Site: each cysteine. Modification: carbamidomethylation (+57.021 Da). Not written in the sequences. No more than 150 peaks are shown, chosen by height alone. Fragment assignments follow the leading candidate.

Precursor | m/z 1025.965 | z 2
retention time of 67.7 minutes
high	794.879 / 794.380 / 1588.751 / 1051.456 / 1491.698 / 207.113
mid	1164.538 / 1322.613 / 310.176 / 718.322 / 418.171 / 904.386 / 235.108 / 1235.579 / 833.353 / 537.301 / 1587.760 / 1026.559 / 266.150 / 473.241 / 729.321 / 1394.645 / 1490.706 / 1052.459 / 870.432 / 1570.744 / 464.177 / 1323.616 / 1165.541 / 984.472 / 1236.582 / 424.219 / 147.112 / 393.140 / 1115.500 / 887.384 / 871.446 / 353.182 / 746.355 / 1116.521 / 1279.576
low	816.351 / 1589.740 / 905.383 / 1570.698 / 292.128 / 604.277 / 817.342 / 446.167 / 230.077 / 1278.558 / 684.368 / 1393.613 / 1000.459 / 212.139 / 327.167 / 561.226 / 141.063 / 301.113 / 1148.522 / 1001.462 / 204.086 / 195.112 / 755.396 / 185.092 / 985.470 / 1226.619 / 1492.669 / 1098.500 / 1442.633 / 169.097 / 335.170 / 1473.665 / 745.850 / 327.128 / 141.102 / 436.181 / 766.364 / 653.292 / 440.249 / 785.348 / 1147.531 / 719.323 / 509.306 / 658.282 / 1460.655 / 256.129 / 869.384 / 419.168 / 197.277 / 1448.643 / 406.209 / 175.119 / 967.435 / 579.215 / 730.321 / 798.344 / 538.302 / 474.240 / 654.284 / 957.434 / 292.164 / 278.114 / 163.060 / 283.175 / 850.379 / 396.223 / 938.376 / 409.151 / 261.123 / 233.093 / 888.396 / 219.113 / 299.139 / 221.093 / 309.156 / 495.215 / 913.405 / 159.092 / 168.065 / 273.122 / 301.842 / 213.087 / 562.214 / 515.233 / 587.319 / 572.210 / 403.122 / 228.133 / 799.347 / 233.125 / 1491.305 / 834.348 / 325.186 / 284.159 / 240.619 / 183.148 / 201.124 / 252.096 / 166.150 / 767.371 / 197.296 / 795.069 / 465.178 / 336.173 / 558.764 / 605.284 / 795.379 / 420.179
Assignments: 147.112 is y1, 310.176 is y2, 473.241 is y3, 604.277 is y4, 718.322 is y5, 833.353 is y6, 904.386 is y7, 1051.456 is y8, 1164.538 is y9, 1235.579 is y10, 1322.613 is y11, 1490.706 is y13, 745.850 is y13(2+), 1587.760 is y14, 794.380 is y14(2+), 235.108 is b2, 292.128 is b3, 464.177 is b5, 561.226 is b6, 658.282 is b7, 729.321 is b8, 816.351 is b9, 887.384 is b10, 1000.459 is b11, 1147.531 is b12, 292.164 is y2-H2O, 653.292 is y11-NH3(2+), 1473.665 is y13-NH3, 1570.744 is y14-NH3, 446.167 is b5-H2O, 798.344 is b9-H2O, 869.384 is b10-H2O, 207.113 is a2, 436.181 is a5, 141.102 is PA-CO internal, 169.097 is PA internal, 185.092 is DP-CO internal, 195.112 is PP internal, 213.087 is DP internal, 219.113 is FA internal, 221.093 is YG internal, 230.077 is DN internal, 256.129 is PAS internal, 266.150 is PPA internal, 278.114 is YGG internal, 301.113 is ADN internal, 327.128 is GGDP internal, 327.167 is PASA internal, 353.182 is PPAS internal, 393.140 is YGGD internal, 409.151 is NMY internal, 424.219 is PPASA internal, 440.249 is PASAI internal, 537.301 is PPASAI internal, 587.319 is PASAIF internal, 465.178 is b5 13C, 474.240 is y3 13C, 538.302 is PPASAI internal 13C, 605.284 is y4 13C, 719.323 is y5 13C, 730.321 is b8 13C, 799.347 is b9-H2O 13C, 905.383 is y7 13C, 1001.462 is b11 13C, 1052.459 is y8 13C, 1165.541 is y9 13C, 1236.582 is y10 13C, 1323.616 is y11 13C
Call: AYGGDPPASAIFADNMYYK [confident]
Mods: none; Bond coverage: 16 of 18; Taxon: Sordaria macrospora; Measured neutral mass: 2049.915 Da; Stretches of unproven order: A1-Y2, G4-D5

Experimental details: The sample was taken from Sordaria macrospora. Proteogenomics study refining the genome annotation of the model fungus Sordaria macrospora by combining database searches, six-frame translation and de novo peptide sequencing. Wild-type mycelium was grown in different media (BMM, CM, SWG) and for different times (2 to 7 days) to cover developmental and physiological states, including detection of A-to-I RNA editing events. Sample details: strain: R19027 (wild type); genotype: wild type; genome: PRJNA391581; material: mycelium; time: 7 days; medium: BMM liquid medium; method: trypsin digestion, pH 8. Proteins were proteolysed with trypsin.